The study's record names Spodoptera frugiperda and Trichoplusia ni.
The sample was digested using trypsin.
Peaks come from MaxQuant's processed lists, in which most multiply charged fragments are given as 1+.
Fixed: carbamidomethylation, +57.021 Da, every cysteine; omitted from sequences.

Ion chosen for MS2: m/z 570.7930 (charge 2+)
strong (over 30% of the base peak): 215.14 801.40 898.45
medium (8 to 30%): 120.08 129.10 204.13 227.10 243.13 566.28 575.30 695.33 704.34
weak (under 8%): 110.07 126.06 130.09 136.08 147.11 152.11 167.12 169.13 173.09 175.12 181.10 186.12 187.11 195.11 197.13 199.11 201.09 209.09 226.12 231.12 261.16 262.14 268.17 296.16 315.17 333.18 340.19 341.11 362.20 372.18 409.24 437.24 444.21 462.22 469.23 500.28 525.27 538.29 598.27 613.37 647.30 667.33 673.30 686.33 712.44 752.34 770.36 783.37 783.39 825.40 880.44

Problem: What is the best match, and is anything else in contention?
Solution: LEPPEIEEGK - high, 99%

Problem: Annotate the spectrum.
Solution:
147.11	y1
204.13	y2
333.18	y3
462.22	y4
575.30	y5
704.34	y6
801.40	y7
898.45	y8
243.13	b2
340.19	b3
437.24	b4
566.28	b5
129.10	y1-H2O
130.09	y1-NH3
186.12	y2-H2O
187.11	y2-NH3
315.17	y3-H2O
444.21	y4-H2O
686.33	y6-H2O
783.39	y7-H2O
880.44	y8-H2O
215.14	a2
409.24	a4
538.29	a5
167.12	internal-PP-CO
195.11	internal-PP
199.11	internal-EP-CO
209.09	internal-EP-H2O
227.10	internal-EP
372.18	internal-EIE
469.23	internal-PEIE
598.27	internal-PEIEE
695.33	internal-PPEIEE

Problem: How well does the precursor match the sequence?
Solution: We calculate m/z 570.7928, so the error is +0.4 ppm.

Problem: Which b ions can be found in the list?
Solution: b2, b3, b4 and b5.

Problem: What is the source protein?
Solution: SFRICE_000167 (SFRICE_000167, A0A2H1V6Z2, Spodoptera frugiperda), residues 191 to 200; number of other genes with the same peptide: 1.

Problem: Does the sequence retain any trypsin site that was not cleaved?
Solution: Zero.